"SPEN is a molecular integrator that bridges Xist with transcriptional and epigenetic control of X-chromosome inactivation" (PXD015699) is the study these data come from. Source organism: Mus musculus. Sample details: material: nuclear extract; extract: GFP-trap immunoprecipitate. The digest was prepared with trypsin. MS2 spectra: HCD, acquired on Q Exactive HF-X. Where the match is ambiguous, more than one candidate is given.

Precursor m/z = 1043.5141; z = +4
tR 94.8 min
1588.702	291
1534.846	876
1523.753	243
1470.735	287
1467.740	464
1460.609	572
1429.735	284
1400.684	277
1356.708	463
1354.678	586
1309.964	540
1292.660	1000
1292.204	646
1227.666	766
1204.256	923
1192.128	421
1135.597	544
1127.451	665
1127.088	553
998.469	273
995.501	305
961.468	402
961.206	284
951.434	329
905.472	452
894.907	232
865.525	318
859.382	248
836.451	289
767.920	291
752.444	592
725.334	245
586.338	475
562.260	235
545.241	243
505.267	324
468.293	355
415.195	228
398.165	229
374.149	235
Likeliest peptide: DKGNFYEASDWFKEALQINQDHPDAWSLIGNLHLAK
Probability correct: 0.90
Formula: C190H276N50O57
Monoisotopic mass: 4170.0235 Da
Precursor mass error: +0.9 ppm
Intensity explained: 55%
Bond coverage: 16 of 35
Protein match: RNA polymerase-associated protein CTR9 homolog (Ctr9, Q62018)
Order not fixed by the main ion series: D1-K2, G3-N4, E7-D10, Q17-D21, P23-L28, G30-L32, H33-K36
Annotation: 398.165: b4-NH3; 415.195: b4; 468.293: y4; 545.241: b5-NH3; 562.260: b5; 725.334: b6; 752.444: y7; 767.920: y14++; 836.451: y15++; 859.382: b14++; 865.525: y8; 894.907: b15++; 951.434: b16++; 1127.088: y20-NH3++; 1127.451: b10; 1135.597: y20++; 1192.128: y21++; 1227.666: y22++; 1309.964: y34+++; 1429.735: y25++; 1460.609: b12; 1534.846: y14; 1588.702: b13